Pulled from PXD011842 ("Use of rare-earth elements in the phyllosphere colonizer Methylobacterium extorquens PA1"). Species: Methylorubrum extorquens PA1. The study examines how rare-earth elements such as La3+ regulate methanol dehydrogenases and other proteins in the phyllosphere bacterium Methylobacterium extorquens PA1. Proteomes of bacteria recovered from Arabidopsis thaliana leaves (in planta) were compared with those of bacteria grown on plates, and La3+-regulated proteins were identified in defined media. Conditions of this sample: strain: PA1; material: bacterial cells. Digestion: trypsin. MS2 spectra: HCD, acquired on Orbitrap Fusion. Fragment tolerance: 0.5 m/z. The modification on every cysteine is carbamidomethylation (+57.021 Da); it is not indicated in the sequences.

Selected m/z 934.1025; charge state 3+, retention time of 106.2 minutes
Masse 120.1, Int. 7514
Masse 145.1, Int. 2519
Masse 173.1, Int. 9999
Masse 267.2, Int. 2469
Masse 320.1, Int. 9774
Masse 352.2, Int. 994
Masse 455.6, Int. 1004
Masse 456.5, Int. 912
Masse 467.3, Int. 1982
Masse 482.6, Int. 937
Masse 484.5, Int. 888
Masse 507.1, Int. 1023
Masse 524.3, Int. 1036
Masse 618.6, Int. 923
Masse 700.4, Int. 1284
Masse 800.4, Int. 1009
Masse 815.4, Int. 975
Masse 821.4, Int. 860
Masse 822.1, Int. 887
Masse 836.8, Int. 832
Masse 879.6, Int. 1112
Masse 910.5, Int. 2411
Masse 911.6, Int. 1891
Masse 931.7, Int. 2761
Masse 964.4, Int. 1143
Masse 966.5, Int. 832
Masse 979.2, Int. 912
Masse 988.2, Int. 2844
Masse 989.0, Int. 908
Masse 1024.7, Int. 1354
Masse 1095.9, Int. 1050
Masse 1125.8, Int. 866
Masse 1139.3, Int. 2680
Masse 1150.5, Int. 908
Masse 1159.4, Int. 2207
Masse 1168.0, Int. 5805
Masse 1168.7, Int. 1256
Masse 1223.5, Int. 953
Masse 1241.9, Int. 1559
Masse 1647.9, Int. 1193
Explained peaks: immonium F = 120.1 | a1 = 145.1 | b1 = 173.1 | y2-NH3 = 267.2 | b2 = 320.1 | b3 or y4-NH3 = 467.3 | y4 = 484.5 | b4 = 524.3 | y6 = 700.4 | y8 = 910.5 | y16++ = 931.7 | y17-H2O++ = 979.2 | y17++ = 988.2 | y9 = 1024.7 | y19++ = 1095.9 | y10 = 1125.8 | y20++ = 1139.3 | b20++ or y21-NH3++ = 1159.4 | y21++ = 1168.0
Best candidate: (+43.01)-EFFGSSQLSQFMDQTNPLSEVTHK
Confidence in the match: 90%
Chemical formula: C122H182N32O42S | Matched intensity: 73% | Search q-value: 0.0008 | Protein: DNA-directed RNA polymerase subunit beta (rpoB, A9W8N8) | Residues: 512-535 | Protein's organism: Methylorubrum extorquens | Measured neutral mass: 2799.286 Da | Stretches of unproven order: S6-Q7, S9-Q14, P17-L18, S19-E20, V21-K24